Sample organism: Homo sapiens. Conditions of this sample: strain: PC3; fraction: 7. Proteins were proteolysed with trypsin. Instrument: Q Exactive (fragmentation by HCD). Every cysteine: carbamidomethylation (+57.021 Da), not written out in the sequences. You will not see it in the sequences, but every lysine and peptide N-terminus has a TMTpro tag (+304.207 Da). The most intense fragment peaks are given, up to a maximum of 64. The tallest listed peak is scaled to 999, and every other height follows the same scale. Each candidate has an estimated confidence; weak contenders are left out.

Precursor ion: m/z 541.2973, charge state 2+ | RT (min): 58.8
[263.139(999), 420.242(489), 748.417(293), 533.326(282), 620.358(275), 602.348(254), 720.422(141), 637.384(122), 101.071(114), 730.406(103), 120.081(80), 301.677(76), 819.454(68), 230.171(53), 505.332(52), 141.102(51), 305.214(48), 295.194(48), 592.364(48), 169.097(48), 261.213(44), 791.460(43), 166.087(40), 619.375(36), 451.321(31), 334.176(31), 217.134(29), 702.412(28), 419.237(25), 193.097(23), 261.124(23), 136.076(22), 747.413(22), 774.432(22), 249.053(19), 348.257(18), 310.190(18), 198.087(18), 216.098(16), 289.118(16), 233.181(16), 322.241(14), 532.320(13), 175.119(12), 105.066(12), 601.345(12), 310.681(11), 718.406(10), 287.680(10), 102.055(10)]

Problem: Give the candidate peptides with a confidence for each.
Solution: DLSQAPF (firm)

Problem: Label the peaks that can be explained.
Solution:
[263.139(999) y2+, 420.242(489) b1+, 748.417(293) b4+, 533.326(282) b2+, 620.358(275) b3+, 602.348(254) b3-H2O+, 720.422(141) a4+, 637.384(122) ?, 101.071(114) imm Q, 730.406(103) b4-H2O+, 120.081(80) imm F, 301.677(76) ?, 819.454(68) b5+, 230.171(53) ?, 505.332(52) a2+, 141.102(51) internal-AP-CO, 305.214(48) tag ion, 295.194(48) ?, 592.364(48) a3+, 169.097(48) internal-AP, 261.213(44) ?, 791.460(43) a5+, 166.087(40) y1+, 619.375(36) ?, 451.321(31) ?, 334.176(31) y3+, 217.134(29) ?, 702.412(28) ?, 419.237(25) ?, 193.097(23) ?, 261.124(23) ?, 136.076(22) ?, 747.413(22) ?, 774.432(22) ?, 249.053(19) ?, 348.257(18) ?, 310.190(18) ?, 198.087(18) internal-SQ-H2O, 216.098(16) internal-SQ, 289.118(16) ?, 233.181(16) ?, 322.241(14) ?, 532.320(13) ?, 175.119(12) ?, 105.066(12) ?, 601.345(12) ?, 310.681(11) ?, 718.406(10) ?, 287.680(10) ?, 102.055(10) ?]

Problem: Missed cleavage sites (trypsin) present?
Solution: None.

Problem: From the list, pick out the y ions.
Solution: y1, y2 and y3.

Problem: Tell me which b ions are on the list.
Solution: b1, b2, b3, b4 and b5.